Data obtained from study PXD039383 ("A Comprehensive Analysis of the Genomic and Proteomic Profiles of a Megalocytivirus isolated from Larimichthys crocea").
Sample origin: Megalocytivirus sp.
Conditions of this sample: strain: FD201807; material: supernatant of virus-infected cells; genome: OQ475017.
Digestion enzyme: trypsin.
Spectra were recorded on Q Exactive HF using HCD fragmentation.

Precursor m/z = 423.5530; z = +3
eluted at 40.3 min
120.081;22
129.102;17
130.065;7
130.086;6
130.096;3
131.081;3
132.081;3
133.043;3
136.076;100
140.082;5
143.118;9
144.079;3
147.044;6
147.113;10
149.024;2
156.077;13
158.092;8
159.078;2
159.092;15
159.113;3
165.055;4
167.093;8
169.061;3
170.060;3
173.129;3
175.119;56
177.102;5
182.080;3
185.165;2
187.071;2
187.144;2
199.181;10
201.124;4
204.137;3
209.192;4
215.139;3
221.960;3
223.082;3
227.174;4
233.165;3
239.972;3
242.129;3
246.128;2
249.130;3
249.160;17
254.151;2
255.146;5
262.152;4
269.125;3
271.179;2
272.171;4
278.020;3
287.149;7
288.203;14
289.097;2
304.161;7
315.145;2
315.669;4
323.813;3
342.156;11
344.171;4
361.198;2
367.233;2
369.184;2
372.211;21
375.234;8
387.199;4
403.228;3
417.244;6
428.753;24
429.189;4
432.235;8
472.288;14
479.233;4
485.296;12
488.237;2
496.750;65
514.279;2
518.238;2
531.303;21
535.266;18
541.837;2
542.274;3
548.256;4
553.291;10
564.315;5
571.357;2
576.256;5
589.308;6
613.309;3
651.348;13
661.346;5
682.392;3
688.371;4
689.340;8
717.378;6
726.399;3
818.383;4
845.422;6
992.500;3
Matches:
  YIFH[Carbamidomethyl]SFIER, 0.90
Chemical formula: C61H85N15O15
Theoretical neutral mass: 1267.6350 Da
Mass error: +1.7 ppm
Explained intensity: 44%
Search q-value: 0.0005
Species: Bos taurus
Observed mass: 1267.637 Da
Fragment annotation:
mz,ion
120.081,immonium F
136.076,immonium Y
158.092,y1-NH3
175.119,y1
249.160,a2
304.161,y2
342.156,internal FH[Carbamidomethyl]
344.171,b5-H2O²⁺
417.244,y3
429.189,internal FH[Carbamidomethyl]S
488.237,y7-NH3²⁺
496.750,y7²⁺
542.274,internal IFH[Carbamidomethyl]S
553.291,y8²⁺
564.315,y4
576.256,internal FH[Carbamidomethyl]SF
651.348,y5
845.422,y6
992.500,y7